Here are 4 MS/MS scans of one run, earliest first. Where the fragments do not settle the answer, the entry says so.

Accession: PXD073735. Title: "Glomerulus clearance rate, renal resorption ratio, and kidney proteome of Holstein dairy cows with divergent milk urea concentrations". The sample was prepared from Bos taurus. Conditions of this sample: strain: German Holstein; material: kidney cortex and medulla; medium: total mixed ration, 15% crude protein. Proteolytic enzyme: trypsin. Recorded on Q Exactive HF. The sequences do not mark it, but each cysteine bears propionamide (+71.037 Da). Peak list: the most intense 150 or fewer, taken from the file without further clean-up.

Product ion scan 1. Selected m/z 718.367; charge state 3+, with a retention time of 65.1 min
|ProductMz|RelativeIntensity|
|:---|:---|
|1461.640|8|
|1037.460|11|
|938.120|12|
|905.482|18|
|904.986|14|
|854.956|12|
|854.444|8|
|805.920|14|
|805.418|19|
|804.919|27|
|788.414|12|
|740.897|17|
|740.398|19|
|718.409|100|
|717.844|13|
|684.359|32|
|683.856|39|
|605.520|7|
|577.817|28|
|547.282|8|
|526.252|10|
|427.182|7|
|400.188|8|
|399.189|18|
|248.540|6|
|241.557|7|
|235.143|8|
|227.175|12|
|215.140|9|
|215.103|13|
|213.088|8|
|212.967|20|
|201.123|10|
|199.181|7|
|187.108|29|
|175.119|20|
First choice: DVETVEIPDGRPDSGLPSLR selected as M+1
Probability correct: 0.90
Protein: Immunity related GTPase Q (IRGQ, A0A3Q1MAH9) | Position in protein: 35-54 | Species: Bos taurus
Peaks accounted for:
| m/z | ion |
|---|---|
| 175.119 | y1 |
| 187.108 | a2 |
| 201.123 | internal TV |
| 213.088 | internal PD |
| 215.103 | b2 |
| 427.182 | b4-H2O |
| 526.252 | b5-H2O |
| 577.817 | y11++ |
| 683.856 | y13++ |
| 684.359 | y13++ iso1 |
| 740.398 | y14++ |
| 740.897 | y14++ iso1 |
| 804.919 | y15++ |
| 805.418 | y15++ iso1 |
| 805.920 | y15++ iso2 |
| 904.986 | y17++ |
| 905.482 | y17++ iso1 |

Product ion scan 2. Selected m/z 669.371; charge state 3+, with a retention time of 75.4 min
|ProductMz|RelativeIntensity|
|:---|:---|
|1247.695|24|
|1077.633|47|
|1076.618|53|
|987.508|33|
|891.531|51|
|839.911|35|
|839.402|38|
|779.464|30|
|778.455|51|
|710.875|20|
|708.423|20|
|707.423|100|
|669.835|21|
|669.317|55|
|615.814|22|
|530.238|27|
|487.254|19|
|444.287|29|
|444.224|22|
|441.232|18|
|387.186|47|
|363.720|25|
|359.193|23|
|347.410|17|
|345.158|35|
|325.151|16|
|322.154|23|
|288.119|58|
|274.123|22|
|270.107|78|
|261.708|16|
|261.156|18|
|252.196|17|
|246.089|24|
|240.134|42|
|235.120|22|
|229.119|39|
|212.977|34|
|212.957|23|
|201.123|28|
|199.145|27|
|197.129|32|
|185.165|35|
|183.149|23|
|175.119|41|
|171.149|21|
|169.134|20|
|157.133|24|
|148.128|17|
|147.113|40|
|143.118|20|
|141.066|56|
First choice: GTEVVVCAVNALAPHVLNK selected as M+1
Probability correct: 0.90
Protein: Mitochondrial enolase superfamily member 1 (ENOSF1, Q2KIA9) | Position in protein: 61-79 | Species: Bos taurus
Peaks accounted for:
| m/z | ion |
|---|---|
| 141.066 | b2-H2O |
| 147.113 | y1 |
| 261.156 | y2 |
| 270.107 | b3-H2O |
| 288.119 | b3 |
| 345.158 | internal VCA |
| 359.193 | a4 |
| 387.186 | b4 |
| 444.224 | internal VVCA |
| 707.423 | y6 |
| 708.423 | y6 iso1 |
| 778.455 | y7 |
| 779.464 | y7 iso1 |
| 891.531 | y8 |
| 1076.618 | y10 |

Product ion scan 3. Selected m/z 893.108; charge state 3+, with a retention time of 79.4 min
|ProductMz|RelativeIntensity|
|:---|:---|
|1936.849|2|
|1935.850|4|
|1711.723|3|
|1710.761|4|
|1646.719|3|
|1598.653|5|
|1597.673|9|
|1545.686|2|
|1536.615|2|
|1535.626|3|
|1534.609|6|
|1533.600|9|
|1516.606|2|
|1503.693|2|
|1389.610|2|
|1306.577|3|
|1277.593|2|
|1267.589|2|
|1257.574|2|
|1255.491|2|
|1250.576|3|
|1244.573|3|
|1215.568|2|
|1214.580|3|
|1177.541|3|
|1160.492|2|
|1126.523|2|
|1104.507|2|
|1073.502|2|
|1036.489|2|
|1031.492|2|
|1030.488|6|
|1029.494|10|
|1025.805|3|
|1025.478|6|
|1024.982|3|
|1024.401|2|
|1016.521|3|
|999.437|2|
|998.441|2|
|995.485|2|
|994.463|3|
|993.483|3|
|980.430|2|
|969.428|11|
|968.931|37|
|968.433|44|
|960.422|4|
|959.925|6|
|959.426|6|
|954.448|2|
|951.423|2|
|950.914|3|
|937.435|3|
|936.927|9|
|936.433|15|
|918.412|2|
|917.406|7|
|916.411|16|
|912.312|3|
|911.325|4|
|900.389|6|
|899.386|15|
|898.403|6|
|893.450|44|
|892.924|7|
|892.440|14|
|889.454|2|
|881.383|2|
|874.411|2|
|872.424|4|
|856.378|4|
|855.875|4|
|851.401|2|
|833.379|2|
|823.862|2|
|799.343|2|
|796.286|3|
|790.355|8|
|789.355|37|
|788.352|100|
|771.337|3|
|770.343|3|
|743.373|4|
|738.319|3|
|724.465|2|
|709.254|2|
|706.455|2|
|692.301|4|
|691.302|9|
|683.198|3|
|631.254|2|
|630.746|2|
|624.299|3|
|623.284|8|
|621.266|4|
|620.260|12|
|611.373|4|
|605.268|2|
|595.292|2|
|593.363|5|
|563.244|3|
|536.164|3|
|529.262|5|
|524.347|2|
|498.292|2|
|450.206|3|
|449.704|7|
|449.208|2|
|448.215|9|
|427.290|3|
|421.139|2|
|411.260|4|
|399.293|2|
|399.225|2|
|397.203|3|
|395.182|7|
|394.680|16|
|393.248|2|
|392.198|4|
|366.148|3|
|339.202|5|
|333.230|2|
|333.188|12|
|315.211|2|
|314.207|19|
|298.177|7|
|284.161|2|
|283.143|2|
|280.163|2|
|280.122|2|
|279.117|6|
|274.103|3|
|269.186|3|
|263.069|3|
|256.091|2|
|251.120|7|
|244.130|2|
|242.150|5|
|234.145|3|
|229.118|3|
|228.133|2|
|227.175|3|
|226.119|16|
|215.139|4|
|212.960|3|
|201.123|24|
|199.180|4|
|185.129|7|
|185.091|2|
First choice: SLLLTTIPQIGSM(+15.99)EW(+31.99)SETLHNMK
Probability correct: 0.85
Protein: S-methyl-5'-thioadenosine phosphorylase (MTAP, Q3MHF7) | Position in protein: 249-271 | Species: Bos taurus
Peaks accounted for:
| m/z | ion |
|---|---|
| 201.123 | b2 |
| 314.207 | b3 |
| 315.211 | b3 iso1 |
| 339.202 | internal IPQ |
| 392.198 | y3 |
| 399.293 | a4 |
| 421.139 | internal GSM(+15.99)E |
| 427.290 | b4 |
| 529.262 | y4 |
| 611.373 | b6-H2O |
| 724.465 | b7-H2O |
| 743.373 | y6 |
| 799.343 | y13++ |
| 855.875 | y14++ |
| 856.378 | y14++ iso1 |
| 872.424 | y7 |
| 936.433 | y16-CH4SO++ |
| 936.927 | y16-CH4SO++ iso1 |
| 937.435 | y16-CH4SO++ iso2 |
| 959.426 | y16-H2O++ |
| 959.925 | y16-H2O++ iso1 |
| 960.422 | y16-H2O++ iso2 |
| 968.433 | y16++ |
| 968.931 | y16++ iso1 |
| 969.428 | y16++ iso2 |
| 1024.982 | y17++ |
| 1025.478 | y17++ iso1 |
| 1160.492 | y9-NH3 |
| 1177.541 | y9 |
| 1257.574 | b22-NH3++ |
| 1306.577 | y10 |
| 1389.610 | y11-CH4SO |
| 1597.673 | y13 |
| 1710.761 | y14 |
| 1935.850 | y16 |
| 1936.849 | y16 iso1 |

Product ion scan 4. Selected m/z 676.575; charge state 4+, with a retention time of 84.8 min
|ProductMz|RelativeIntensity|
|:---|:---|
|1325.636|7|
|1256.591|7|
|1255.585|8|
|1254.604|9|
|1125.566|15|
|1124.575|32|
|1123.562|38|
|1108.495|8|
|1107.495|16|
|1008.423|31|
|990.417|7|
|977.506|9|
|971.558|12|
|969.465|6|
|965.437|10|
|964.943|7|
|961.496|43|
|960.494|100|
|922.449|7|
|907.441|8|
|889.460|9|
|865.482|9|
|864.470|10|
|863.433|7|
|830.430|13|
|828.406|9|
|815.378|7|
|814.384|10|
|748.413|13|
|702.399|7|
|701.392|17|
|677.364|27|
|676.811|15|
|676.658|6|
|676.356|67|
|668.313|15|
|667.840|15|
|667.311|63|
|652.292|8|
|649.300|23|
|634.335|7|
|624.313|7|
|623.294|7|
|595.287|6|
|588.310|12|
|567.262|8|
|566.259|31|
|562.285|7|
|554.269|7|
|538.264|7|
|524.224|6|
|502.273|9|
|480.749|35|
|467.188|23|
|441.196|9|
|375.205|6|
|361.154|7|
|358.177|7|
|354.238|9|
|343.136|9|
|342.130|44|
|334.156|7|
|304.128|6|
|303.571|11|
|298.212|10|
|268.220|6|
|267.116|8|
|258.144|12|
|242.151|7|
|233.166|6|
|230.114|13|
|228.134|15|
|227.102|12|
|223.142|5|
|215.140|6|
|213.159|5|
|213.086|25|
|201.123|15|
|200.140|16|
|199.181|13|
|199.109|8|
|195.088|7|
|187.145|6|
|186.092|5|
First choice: HGE(+14.02)EVTPEDVLSAAMYPDVFAHFK
Probability correct: 0.45
Other possibilities: HGEE(+14.02)VTPEDVLSAAMYPDVFAHFK [0.45]
Protein: Pyruvate carboxylase, mitochondrial (PC, Q29RK2) | Position in protein: 998-1021 | Species: Bos taurus
Peaks accounted for under the best match:
| m/z | ion |
|---|---|
| 195.088 | b2 |
| 199.109 | internal TP |
| 201.123 | internal VT |
| 213.086 | internal PD |
| 213.159 | internal VL |
| 227.102 | internal PE |
| 230.114 | internal SAA |
| 334.156 | b6++ |
| 342.130 | internal PED |
| 343.136 | internal PED iso1 |
| 361.154 | internal SAAM |
| 441.196 | internal PEDV |
| 467.188 | b4 |
| 480.749 | y8++ |
| 502.273 | y4 |
| 538.264 | a5 |
| 562.285 | y9++ |
| 566.259 | b5 |
| 567.262 | b5 iso1 |
| 649.300 | b6-H2O |
| 667.311 | b6 |
| 668.313 | b6 iso1 |
| 748.413 | y6 |
| 863.433 | y7 |
| 960.494 | y8 |
| 961.496 | y8 iso1 |
| 990.417 | b9-H2O |
| 1008.423 | b9 |
| 1107.495 | b10 |
| 1108.495 | b10 iso1 |
| 1123.562 | y9 |
| 1124.575 | y9 iso1 |
| 1254.604 | y10 |
| 1325.636 | y11 |